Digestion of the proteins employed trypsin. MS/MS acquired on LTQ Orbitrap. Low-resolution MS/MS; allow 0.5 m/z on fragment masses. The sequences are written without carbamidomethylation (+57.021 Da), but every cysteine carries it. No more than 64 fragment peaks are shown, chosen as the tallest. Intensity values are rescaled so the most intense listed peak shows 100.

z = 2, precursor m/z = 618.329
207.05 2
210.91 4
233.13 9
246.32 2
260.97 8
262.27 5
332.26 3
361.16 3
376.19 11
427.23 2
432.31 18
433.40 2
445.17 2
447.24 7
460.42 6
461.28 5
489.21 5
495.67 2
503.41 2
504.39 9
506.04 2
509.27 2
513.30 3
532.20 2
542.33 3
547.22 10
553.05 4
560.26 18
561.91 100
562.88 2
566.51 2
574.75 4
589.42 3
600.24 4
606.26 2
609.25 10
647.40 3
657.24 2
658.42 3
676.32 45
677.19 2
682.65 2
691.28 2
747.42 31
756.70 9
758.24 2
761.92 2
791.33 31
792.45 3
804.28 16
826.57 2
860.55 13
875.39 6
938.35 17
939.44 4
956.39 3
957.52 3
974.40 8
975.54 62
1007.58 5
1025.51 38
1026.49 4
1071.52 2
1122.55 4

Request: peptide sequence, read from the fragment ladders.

Precursor: m/z 618.329; charge: 2+; neutral mass: 1234.643 Da.

The y series is read from the C-terminus and starts from water plus a proton (19.018):
y2 262.27: +243.25 = possibly D + K/Q, or E + N, or G + W, or R + S (order not shown)
y3 361.16: +98.89 = V
y4 460.42: +99.26 = V
y5 589.42: +129.00 = E
y6 676.32: +86.90 = S
y7 747.42: +71.10 = A
y8 860.55: +113.13 = L/I
y9 975.54: +114.99 = D
From the final y ion to the whole peptide (MH+): 260.11 = possibly E + M, or F + L/I, or L/I + M(+15.99), or P + Y (order not shown)

Start at 1.007 (a proton) and follow the b series from the N-terminus:
b2 260.97: +259.96 = possibly E + M, or F + L/I, or L/I + M(+15.99), or P + Y (order not shown)
b3 376.19: +115.22 = D
b4 489.21: +113.02 = L/I
b5 560.26: +71.05 = A
b6 647.40: +87.14 = S
b8 875.39: +227.99 = possibly D + L/I, or E + V, or M + P, or N + N (order not shown)
b9 974.40: +99.01 = V
The gap from the last b ion to the whole peptide (MH+, less water) is 243.24, which corresponds to possibly D + K/Q, or E + N, or G + W, or R + S (order not shown)

So far the sequence reads [gap 259.96]DLASEVV[gap 243.25], with masses in place of the unread parts. Any L could be I.

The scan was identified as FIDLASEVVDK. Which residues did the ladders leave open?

Gap 259.96 -> FI (260.152)
Gap 243.25 -> DK (243.122)
Whole peptide: calculated 1234.645 Da, measured 1234.643.

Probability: 0.98
Marked peaks: 975.54 = y9; 676.32 = y6; 747.42 = y7; 560.26 = b5; 860.55 = y8; 376.19 = b3; 609.25 = precursor-H2O++; 233.13 = a2; 974.40 = b9; 260.97 = b2; 875.39 = b8; 460.42 = y4; 262.27 = y2; 489.21 = b4; 361.16 = y3; 658.42 = y6-H2O; 542.33 = b5-H2O; 589.42 = y5; 647.40 = b6; 956.39 = b9-H2O; 677.19 = y6 isotope